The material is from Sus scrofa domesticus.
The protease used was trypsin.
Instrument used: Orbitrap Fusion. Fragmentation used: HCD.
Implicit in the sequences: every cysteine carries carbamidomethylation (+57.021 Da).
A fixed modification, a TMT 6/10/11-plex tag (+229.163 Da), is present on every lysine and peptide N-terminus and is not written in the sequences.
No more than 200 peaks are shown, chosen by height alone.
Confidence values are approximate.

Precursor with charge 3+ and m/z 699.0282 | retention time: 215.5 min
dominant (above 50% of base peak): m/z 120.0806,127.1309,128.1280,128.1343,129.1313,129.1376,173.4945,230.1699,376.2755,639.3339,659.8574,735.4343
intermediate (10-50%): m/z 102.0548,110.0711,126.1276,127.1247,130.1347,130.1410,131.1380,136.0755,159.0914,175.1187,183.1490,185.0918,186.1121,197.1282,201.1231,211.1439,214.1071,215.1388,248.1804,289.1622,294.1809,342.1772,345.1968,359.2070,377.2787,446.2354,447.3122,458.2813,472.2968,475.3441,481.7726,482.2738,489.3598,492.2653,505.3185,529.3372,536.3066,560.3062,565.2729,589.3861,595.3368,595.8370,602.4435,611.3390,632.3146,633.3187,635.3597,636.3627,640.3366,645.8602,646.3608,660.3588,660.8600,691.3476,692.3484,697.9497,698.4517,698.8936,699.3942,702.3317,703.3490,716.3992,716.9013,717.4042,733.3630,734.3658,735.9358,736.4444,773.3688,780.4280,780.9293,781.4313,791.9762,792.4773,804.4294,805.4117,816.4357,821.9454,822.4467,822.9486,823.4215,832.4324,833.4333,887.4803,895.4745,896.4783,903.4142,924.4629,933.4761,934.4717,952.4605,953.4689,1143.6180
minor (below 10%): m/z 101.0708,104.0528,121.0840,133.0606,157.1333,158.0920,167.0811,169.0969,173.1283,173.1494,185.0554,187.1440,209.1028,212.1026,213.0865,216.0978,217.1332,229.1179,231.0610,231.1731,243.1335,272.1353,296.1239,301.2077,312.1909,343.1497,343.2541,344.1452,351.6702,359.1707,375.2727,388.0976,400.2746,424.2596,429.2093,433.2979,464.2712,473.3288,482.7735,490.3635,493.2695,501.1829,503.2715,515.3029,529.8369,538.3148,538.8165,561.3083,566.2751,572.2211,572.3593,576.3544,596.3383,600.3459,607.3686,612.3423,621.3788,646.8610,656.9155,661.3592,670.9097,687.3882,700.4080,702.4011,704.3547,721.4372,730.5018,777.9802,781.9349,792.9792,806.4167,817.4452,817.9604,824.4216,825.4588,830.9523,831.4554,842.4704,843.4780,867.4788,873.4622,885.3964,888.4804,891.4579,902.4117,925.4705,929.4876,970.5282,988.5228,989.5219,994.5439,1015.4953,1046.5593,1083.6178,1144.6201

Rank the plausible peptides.
DFFPSEPLTVTWSPSR, 99%

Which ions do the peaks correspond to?
175.1187 is y1, 359.2070 is y3, 446.2354 is y4, 632.3146 is y5, 733.3630 is y6, 832.4324 is y7, 933.4761 is y8, 1046.5593 is y9, 1143.6180 is y10, 345.1968 is b1, 492.2653 is b2, 639.3339 is b3, 823.4215 is b5, 952.4605 is b6, 158.0920 is y1-NH3, 342.1772 is y3-NH3, 429.2093 is y4-NH3, 805.4117 is b5-H2O, 464.2712 is a2, 611.3390 is a3, 924.4629 is a6, 294.1809 is internal PLT-H2O, 312.1909 is internal PLT, 102.0548 is Imm-E, 120.0806 is Imm-F, 159.0914 is Imm-W, 230.1699 is whole tag, 126.1276 is reporter, 127.1247 is reporter, 127.1309 is reporter, 128.1280 is reporter, 128.1343 is reporter, 129.1313 is reporter, 129.1376 is reporter, 130.1347 is reporter, 130.1410 is reporter, 131.1380 is reporter, 121.0840 is Imm-F iso1, 231.1731 is whole tag iso1, 493.2695 is b2 iso1, 612.3423 is a3 iso1, 633.3187 is y5 iso1, 640.3366 is b3 iso1, 734.3658 is y6 iso1, 806.4167 is b5-H2O iso1, 824.4216 is b5 iso1, 833.4333 is y7 iso1, 925.4705 is a6 iso1, 934.4717 is y8 iso1, 953.4689 is b6 iso1, 1144.6201 is y10 iso1
Probably mixed in: AVCMLSNTTAIAEAWAR (3+, m/z 698.69): 400.2746 is b2, 503.2715 is y4, 560.3062 is b3, 691.3476 is b4, 703.3490 is y6, 804.4294 is b5, 816.4357 is y7, 891.4579 is b6, 988.5228 is y9